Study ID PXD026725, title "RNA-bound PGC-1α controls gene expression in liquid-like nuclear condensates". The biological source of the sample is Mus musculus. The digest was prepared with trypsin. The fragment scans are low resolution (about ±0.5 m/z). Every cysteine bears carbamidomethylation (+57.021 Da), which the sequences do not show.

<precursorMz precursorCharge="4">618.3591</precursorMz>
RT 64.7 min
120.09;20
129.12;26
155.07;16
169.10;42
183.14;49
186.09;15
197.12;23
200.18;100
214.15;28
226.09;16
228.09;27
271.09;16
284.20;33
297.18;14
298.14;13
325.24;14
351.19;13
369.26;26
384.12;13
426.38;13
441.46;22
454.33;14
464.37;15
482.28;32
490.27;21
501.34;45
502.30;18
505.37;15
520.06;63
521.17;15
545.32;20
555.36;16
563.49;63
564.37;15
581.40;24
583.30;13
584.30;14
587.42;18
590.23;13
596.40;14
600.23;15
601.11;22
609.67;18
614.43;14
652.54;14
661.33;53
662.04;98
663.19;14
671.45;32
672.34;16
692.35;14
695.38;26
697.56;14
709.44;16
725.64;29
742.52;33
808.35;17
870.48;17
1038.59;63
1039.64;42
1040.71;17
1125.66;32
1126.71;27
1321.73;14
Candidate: NLPISALVNVGAPVSPAQAGLPTRK
Reliability: 99%
Elemental formula: C110H188N32O32
Error: +0.2 ppm
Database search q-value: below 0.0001
Protein's organism: Mus musculus
Peak annotations:
200.18 → a2+
563.49 → y11++
1038.59 → y10+
520.06 → y10++
661.33 → y13++
501.34 → y4+
1039.64 → y10+ isotope
742.52 → y7+
671.45 → y6+
1125.66 → y11+
725.64 → y15++
1126.71 → y11+ isotope
228.09 → b2+
129.12 → y1-H2O+
441.46 → y13+++
502.30 → y4+ isotope
870.48 → y8+
709.44 → b7+
672.34 → y6+ isotope
614.43 → y5+
1321.73 → y13+
297.18 → a3+
692.35 → b7-NH3+
596.40 → b6+
325.24 → b3+
652.54 → y13-H2O++